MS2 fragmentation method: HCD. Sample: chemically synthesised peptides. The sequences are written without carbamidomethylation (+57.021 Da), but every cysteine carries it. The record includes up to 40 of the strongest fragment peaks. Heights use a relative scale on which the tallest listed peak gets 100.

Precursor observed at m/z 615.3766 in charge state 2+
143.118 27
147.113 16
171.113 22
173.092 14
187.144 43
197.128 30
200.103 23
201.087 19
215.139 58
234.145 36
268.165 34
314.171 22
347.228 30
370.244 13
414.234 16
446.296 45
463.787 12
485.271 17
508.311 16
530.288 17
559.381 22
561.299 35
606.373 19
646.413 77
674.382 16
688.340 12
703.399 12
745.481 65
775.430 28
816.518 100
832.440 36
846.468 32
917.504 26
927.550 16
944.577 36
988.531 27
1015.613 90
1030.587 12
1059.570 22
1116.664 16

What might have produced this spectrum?
LTAQAVSIVISK [very strong, 99%]

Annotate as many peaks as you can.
{"147.113": "y1", "173.092": "int TA", "187.144": "a2", "197.128": "b2-H2O", "200.103": "int AQ", "215.139": "b2", "234.145": "y2", "268.165": "b3-H2O", "347.228": "y3", "414.234": "b4", "446.296": "y4", "463.787": "y9-H2O++", "485.271": "b5", "508.311": "y10++", "559.381": "y5", "606.373": "prec-H2O++", "646.413": "y6", "745.481": "y7", "816.518": "y8", "927.550": "y9-NH3", "944.577": "y9", "1015.613": "y10", "1116.664": "y11"}
Another precursor seems to contribute: GLAGVENVTELK [z=2] - b2 171.113, y6 703.399, y7 832.440, y9 988.531, y10 1059.570